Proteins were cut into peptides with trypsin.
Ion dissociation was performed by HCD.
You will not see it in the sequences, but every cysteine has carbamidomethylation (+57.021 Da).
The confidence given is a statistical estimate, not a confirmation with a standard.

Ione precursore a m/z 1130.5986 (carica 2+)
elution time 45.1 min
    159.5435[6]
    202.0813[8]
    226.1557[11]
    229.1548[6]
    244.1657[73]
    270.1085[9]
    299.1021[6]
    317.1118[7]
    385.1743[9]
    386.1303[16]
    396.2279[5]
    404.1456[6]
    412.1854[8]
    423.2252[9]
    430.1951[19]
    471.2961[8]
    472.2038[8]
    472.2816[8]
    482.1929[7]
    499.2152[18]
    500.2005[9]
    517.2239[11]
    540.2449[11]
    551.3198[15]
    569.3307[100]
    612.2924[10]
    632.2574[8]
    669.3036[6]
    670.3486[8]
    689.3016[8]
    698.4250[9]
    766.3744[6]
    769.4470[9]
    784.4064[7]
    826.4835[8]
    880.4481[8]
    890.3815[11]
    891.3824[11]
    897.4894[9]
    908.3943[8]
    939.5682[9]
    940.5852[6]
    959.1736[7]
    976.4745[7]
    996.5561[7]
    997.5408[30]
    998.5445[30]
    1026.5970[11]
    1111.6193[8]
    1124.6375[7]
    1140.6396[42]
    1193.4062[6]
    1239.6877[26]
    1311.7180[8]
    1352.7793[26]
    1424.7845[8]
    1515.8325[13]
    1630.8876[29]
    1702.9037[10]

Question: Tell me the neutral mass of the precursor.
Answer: 2259.183 Da, from (m/z − 1.00728) × 2.

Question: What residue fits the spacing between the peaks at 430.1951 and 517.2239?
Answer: Observed 87.0288, residue mass 87.0320, matched to serine (S).

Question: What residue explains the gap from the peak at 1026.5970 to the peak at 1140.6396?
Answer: The gap is 114.0426, which matches asparagine (N), residue mass 114.0429.

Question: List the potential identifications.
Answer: LSDNSIDYLVNSLQNLNIPK [near certain, 99%]

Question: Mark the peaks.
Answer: int(NS) (202.0813) | y2-18 (226.1557) | y2 (244.1657) | int(SDN-18) (299.1021) | int(SDN) (317.1118) | int(SDNS) (404.1456) | b4-18 (412.1854) | b4 (430.1951) | y4 (471.2961) | b5-18 (499.2152) | b5-17 (500.2005) | b5 (517.2239) | b6-18 (612.2924) | y6 (698.4250) | y7 (826.4835) | b8-18 (890.3815) | b8-17 (891.3824) | b8 (908.3943) | y8 (939.5682) | y9 (1026.5970) | y10 (1140.6396) | y11 (1239.6877) | y12 (1352.7793) | y13 (1515.8325) | y14 (1630.8876)

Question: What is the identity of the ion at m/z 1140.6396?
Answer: The peak at m/z 1140.6396 belongs to y10, i.e. the last 10 residues (NSLQNLNIPK), charge 1+.

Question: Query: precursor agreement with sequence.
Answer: The m/z calculates to 1130.5946, so the error is +3.5 ppm.

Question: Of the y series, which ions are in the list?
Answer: y2, y4, y6, y7, y8, y9, y10, y11, y12, y13 and y14.